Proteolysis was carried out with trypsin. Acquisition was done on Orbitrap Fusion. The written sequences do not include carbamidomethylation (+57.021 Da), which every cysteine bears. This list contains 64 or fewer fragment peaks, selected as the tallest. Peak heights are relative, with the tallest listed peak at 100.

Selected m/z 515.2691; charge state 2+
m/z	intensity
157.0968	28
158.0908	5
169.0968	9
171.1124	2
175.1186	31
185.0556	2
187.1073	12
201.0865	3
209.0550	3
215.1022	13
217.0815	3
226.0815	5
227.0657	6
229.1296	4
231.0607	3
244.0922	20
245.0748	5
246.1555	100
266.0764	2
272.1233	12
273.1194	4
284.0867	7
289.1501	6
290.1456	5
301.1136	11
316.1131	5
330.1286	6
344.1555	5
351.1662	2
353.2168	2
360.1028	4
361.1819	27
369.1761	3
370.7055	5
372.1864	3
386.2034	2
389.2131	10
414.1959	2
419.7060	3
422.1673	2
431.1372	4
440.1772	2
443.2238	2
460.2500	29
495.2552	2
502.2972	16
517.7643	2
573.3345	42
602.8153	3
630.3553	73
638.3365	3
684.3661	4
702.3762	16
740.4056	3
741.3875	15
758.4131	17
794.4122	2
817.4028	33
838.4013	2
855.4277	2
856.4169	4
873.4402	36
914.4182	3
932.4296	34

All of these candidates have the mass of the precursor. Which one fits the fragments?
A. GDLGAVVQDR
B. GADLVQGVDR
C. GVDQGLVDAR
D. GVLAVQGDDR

GVDQGLVDAR, listed as C. Ion types: b and y; matched: 5 for A, 6 for B, 10 for C and 6 for D.

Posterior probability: 99%
Ions assigned:
175.1186	y1
246.1555	y2
361.1819	y3
460.2500	y4
573.3345	y5
630.3553	y6
758.4131	y7
873.4402	y8
157.0968	b2
272.1233	b3
158.0908	y1-NH3
229.1296	y2-NH3
344.1555	y3-NH3
443.2238	y4-NH3
740.4056	y7-H2O
741.3875	y7-NH3
370.7055	y7-H2O++
856.4169	y8-NH3
440.1772	b5-NH3
171.1124	internal-GL
244.0922	internal-DQ
301.1136	internal-DQG
414.1959	internal-DQGL
Likely co-fragmented peptide: VDDEALVDR/2 at m/z 516.25, with b2 215.1022, y2 290.1456, b3 330.1286, y3 389.2131, y4 502.2972, y6 702.3762, y7 817.4028, y8 932.4296